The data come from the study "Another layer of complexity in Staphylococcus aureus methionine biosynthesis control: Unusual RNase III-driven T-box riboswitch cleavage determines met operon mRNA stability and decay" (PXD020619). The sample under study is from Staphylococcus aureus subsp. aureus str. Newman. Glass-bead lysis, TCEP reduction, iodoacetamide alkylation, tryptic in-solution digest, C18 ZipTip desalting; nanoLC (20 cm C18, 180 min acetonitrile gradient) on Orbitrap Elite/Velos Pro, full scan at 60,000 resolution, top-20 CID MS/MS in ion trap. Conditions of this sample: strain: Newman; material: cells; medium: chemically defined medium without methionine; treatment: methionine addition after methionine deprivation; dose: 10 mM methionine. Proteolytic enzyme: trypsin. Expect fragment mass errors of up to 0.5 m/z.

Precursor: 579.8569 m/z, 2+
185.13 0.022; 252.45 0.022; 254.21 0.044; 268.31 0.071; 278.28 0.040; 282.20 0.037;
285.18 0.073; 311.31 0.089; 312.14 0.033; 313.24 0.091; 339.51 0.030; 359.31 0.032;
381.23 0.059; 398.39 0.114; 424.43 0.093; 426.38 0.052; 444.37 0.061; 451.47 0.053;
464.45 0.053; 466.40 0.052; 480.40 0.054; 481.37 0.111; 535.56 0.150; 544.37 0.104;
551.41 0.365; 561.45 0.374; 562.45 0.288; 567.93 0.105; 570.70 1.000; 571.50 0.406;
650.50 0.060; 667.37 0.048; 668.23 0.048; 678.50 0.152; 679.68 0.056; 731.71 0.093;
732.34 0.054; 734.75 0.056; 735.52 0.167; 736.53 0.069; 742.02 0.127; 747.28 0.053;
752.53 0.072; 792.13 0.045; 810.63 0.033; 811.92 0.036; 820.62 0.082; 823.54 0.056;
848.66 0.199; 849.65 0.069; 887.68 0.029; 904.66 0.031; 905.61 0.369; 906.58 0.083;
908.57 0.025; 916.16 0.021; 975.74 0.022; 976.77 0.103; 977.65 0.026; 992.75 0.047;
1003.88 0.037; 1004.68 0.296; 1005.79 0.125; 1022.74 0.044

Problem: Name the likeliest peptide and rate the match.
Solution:
- R(+10.01)GLNQVGLGVK(+8.01) [very high]

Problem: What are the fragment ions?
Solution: 254.21 is y2, 311.31 is y3, 424.43 is y4, 451.47 is b4, 464.45 is y5-NH3, 481.37 is y5, 551.41 is a5, 561.45 is b5-H2O, 570.70 is precursor-H2O++, 650.50 is a6, 678.50 is b6, 679.68 is b6 M+1, 735.52 is b7, 736.53 is b7 M+1, 820.62 is a8, 848.66 is b8, 849.65 is b8 M+1, 887.68 is b9-H2O, 905.61 is b9, 906.58 is b9 M+1, 975.74 is y10-NH3, 992.75 is y10, 1004.68 is b10, 1005.79 is b10 M+1

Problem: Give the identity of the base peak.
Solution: m/z 570.70 is assigned as precursor-H2O++, that is, the whole peptide after loss of water.

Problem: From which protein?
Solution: Penicillin-binding protein 3 (pbpC, A0A0H3KGQ6), residues 484 to 494.

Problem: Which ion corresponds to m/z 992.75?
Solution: mz=992.75; ion=y10; description=the last 10 residues (GLNQVGLGVK), charge 1+